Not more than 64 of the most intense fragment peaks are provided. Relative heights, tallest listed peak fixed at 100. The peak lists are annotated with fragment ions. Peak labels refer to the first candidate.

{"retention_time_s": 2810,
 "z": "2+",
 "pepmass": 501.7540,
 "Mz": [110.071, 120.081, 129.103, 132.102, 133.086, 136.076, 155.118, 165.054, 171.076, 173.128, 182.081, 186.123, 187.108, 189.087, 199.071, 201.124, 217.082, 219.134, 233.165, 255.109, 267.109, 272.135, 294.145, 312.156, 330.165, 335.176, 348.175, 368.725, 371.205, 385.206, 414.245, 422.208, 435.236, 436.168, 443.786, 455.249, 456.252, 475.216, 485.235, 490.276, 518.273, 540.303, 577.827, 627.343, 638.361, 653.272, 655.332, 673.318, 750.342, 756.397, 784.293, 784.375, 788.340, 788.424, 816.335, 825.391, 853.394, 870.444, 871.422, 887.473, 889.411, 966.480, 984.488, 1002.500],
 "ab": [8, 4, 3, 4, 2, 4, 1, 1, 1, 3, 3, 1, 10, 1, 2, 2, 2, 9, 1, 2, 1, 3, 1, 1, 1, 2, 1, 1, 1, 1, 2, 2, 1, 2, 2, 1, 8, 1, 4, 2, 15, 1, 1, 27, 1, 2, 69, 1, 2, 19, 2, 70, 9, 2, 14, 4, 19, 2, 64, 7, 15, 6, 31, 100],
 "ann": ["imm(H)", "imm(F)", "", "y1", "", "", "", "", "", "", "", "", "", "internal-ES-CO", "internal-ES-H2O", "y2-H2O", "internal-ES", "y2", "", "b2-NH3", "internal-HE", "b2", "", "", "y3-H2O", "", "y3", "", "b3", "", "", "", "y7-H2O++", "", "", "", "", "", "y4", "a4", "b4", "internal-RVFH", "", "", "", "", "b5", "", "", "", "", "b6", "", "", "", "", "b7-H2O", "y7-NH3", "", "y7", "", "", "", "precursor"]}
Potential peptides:
* DRVFHESI | secure
Calculated mass: 1001.4930 Da
Mass error: +0.4 ppm
Intensity explained: 56%
Bond coverage: 7 of 7
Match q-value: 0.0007
Protein match: Inositol 1,4,5-trisphosphate-gated calcium channel ITPR1 (ITPR1, Q14643)
Location: 1826-1833
Observed mass: 1001.493 Da
Order not shown by the fragments: none

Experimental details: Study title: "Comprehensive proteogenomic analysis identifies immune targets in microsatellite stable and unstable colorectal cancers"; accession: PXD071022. The origin of the sample is Homo sapiens. Recorded for this sample: material: primary tumor tissue (colon); clinical group: colorectal adenocarcinoma; extract: HLA class I peptides (W6/32 immunoprecipitation). Undigested sample; no protease applied. The spectra were recorded on Orbitrap Ascend.